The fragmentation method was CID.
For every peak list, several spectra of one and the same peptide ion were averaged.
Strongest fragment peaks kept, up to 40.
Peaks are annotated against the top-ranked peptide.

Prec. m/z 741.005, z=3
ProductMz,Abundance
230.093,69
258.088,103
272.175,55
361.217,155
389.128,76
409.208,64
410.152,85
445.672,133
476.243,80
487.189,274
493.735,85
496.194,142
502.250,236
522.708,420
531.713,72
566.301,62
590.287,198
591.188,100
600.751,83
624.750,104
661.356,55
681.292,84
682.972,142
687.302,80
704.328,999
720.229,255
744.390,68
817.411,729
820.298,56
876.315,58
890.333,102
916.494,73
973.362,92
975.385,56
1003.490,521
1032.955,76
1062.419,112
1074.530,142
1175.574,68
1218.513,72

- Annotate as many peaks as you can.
  y3 +SVR: 361.217
y4 +N(+0.98): 476.243
y5 +N: 590.287
y6 +N: 704.328
y7 +L: 817.411
y7^2+: 409.208
y8 +W: 1003.490
y8^2+: 502.250
y9 +A: 1074.530
y10 +T: 1175.574
y18^2+: 1032.955
b8: 876.315
b9 +V: 975.385
b12 +ATA: 1218.513
y6-NH3: 687.302
y8-NH3^2+: 493.735
int. PC(+57.02)-CO: 230.093
int. PC(+57.02): 258.088
int. PC(+57.02)M: 389.128
int. PC(+57.02)MSD: 591.188
int. PC(+57.02)MSDE: 720.229

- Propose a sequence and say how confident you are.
  GVPC(+57.02)MSDEVATAWLNNN(+0.98)SVR (confidence 0.95)

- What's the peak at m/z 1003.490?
  m/z 1003.490 is identified as y8, representing the last 8 residues (WLNNNSVR), charge 1+.

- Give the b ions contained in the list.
  b8, b9 and b12.

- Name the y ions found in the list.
  y3, y4, y5, y6, y7, y8, y9, y10 and y18.